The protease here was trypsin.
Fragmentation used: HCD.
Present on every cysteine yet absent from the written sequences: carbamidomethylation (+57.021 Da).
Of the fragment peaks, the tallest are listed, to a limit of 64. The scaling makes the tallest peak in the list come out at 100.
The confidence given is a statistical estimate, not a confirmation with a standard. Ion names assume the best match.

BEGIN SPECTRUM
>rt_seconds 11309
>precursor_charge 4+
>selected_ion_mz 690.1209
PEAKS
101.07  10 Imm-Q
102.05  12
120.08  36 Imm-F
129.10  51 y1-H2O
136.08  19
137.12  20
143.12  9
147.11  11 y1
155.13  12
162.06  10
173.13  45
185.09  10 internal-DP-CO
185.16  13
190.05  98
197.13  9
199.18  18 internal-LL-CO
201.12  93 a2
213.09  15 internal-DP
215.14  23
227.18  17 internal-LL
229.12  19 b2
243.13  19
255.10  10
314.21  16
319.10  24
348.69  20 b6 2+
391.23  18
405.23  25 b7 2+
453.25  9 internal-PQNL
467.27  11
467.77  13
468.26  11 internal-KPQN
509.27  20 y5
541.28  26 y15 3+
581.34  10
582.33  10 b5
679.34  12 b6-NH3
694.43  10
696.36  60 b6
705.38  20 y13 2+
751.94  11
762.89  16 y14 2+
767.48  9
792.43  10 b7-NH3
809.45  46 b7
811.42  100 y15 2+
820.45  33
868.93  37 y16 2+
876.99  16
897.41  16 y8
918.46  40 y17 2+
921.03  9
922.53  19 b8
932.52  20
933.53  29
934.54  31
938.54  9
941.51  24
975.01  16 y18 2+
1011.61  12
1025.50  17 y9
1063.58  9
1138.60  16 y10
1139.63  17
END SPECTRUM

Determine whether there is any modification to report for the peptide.
Nope.

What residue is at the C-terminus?
K, that is, lysine.

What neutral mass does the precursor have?
2756.454 Da, found by subtracting 1.00728 from the m/z and multiplying the difference by 4.

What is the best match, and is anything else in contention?
DIKPQNLLVDPDTAVLKLCDFGSAK (confidence 0.99)

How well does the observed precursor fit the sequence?
The error is +4.6 ppm, given a calculated m/z of 690.1177.

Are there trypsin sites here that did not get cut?
Yes; the enzyme missed 1, after K17.